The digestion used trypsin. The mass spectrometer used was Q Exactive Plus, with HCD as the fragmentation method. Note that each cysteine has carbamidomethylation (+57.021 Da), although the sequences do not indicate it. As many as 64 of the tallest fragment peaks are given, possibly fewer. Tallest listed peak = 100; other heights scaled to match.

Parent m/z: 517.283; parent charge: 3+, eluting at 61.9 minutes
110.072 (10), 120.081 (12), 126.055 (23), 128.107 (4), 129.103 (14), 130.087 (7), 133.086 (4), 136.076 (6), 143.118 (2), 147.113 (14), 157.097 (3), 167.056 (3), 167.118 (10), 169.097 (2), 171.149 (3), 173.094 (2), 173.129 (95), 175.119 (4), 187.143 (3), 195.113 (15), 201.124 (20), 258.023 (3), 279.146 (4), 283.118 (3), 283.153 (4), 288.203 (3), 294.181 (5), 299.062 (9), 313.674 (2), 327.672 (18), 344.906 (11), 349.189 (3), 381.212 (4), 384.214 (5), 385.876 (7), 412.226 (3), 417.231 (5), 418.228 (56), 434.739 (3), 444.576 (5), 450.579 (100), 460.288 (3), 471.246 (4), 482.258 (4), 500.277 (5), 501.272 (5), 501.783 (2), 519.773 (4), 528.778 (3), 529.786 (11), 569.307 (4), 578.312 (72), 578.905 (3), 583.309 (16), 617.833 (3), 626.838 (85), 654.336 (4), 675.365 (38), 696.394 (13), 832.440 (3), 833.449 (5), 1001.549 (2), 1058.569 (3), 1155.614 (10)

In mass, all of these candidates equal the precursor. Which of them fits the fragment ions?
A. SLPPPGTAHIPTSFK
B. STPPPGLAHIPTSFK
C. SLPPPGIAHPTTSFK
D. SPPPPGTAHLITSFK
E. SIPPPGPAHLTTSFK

Answer: E
For the b and y ions, the match counts are 13 for A, 4 for B, 14 for C, 4 for D and 17 for E.

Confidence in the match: secure
Matched peaks: 450.579 y13^3, 173.129 a2, 626.838 y12^2, 578.312 y11^2, 418.228 y12^3, 675.365 y13^2, 201.124 b2, 583.309 y5, 195.113 int PP, 147.113 y1, 129.103 y1-18, 696.394 y6, 120.081 imm(F), 529.786 y10^2, 110.072 imm(H), 1155.614 y11, 167.118 int PP-28, 130.087 y1-17, 501.272 y9^2, 417.231 y7^2, 833.449 y7, 294.181 y2, 569.307 y11-18^2, 381.212 y3, 482.258 y4, 283.153 y5-18^2, 617.833 y12-18^2, 349.189 int PPPG, 1058.569 y10, 1001.549 y9, 169.097 int PA